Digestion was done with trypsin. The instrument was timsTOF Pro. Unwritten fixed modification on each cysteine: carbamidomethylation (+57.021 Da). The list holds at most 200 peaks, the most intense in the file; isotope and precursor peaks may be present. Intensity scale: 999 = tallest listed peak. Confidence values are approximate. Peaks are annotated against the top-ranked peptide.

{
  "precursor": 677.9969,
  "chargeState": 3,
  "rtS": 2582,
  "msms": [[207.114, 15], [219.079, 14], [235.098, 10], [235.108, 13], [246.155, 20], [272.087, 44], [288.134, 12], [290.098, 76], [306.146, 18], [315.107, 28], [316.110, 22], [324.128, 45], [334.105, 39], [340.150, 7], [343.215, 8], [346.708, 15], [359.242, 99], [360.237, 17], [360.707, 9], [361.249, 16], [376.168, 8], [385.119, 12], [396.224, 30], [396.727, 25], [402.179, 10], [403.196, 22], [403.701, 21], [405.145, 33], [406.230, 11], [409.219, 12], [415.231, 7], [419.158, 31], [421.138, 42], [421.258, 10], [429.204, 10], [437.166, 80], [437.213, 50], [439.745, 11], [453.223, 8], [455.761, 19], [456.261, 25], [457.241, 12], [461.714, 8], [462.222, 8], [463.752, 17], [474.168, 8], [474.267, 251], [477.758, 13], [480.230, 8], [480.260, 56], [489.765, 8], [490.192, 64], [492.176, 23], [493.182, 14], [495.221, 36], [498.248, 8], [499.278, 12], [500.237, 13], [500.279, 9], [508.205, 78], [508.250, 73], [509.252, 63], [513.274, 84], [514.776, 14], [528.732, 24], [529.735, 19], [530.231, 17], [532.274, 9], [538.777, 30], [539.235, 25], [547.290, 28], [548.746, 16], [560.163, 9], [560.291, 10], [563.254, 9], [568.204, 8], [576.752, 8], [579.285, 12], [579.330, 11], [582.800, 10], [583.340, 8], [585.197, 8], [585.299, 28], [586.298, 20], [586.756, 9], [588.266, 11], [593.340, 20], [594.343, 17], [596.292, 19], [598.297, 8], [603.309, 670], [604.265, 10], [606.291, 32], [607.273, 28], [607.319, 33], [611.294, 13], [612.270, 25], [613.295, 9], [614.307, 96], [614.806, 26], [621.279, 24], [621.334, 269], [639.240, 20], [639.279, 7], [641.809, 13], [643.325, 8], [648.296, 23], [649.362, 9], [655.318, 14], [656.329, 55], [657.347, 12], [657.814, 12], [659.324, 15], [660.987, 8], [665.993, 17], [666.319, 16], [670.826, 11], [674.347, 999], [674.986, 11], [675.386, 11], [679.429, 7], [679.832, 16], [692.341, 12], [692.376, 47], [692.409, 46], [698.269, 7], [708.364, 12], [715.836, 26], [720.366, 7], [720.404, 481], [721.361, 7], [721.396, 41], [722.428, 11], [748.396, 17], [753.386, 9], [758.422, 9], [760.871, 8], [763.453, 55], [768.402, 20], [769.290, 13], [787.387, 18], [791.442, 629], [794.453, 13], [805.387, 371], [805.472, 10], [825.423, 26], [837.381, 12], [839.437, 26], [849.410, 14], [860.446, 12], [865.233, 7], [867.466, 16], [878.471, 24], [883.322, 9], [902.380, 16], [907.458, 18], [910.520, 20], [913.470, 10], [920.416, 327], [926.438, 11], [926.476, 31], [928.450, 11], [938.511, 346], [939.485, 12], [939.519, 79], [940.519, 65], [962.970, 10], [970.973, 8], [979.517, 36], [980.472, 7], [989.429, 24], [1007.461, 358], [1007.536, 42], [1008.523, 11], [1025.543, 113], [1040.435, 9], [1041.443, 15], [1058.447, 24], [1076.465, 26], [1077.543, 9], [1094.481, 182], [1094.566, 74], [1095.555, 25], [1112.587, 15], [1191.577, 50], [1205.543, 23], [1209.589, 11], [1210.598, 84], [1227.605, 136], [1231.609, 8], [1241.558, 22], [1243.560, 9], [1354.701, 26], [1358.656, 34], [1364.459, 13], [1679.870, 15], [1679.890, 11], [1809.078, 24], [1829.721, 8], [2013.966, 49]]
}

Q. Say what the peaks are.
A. 246.155 y2+ +AR, 359.242 y3+ +L, 474.267 y4+ +D, 603.309 y5+ +E, 674.347 y6+ +A, 805.387 y7+ +M, 403.196 y7++, 920.416 y8+ +D, 1007.461 y9+ +S, 1094.481 y10+ +S, 1241.558 y11+ +F, 621.279 y11++, 437.213 b4+, 508.250 b5+ +A, 621.334 b6+ +L, 720.404 b7+ +V, 360.707 b7++, 791.442 b8+ +A, 396.224 b8++, 938.511 b9+ +F, 1025.543 b10+ +S, 513.274 b10++, 1112.587 b11+ +S, 1227.605 b12+ +D, 614.307 b12++, 1358.656 b13+ +M, 679.832 b13++, 837.381 b16++ +AED, 456.261 y4-H2O+, 457.241 y4-NH3+, 585.299 y5-H2O+, 656.329 y6-H2O+, 787.387 y7-H2O+, 989.429 y9-H2O+, 495.221 y9-H2O++, 1076.465 y10-H2O+, 539.235 y10-NH3++, 612.270 y11-H2O++, 1007.536 b10-H2O+, 1094.566 b11-H2O+, 1209.589 b12-H2O+, 670.826 b13-H2O++, 409.219 a4+, 480.260 a5+, 593.340 a6+, 692.409 a7+, 763.453 a8+, 910.520 a9+, 207.114 internal FS-CO, 235.108 internal FS, 272.087 internal SSD-H2O, 288.134 internal AFS-H2O, 290.098 internal SSD, 306.146 internal AFS, 334.105 internal SDM, 405.145 internal SDMA, 421.138 internal SSDM, 421.258 internal HALV, 437.166 internal FSSD, 396.727 b8++ iso1, 403.701 y7++ iso1, 586.298 y5-H2O+ iso1, 614.806 b12++ iso1, 939.519 b9+ iso1, 940.519 b9+ iso2

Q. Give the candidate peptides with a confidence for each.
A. ALDHALVAFSSDMAEDLAR (confidence 99%)

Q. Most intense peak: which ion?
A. The ion y6+ accounts for m/z 674.347: the last 6 residues (AEDLAR), charge 1+.

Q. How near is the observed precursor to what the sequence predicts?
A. Theory gives m/z 677.9983; the error is then -2.1 ppm.

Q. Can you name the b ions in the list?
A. b4, b5, b6, b7, b8, b9, b10, b11, b12, b13 and b16.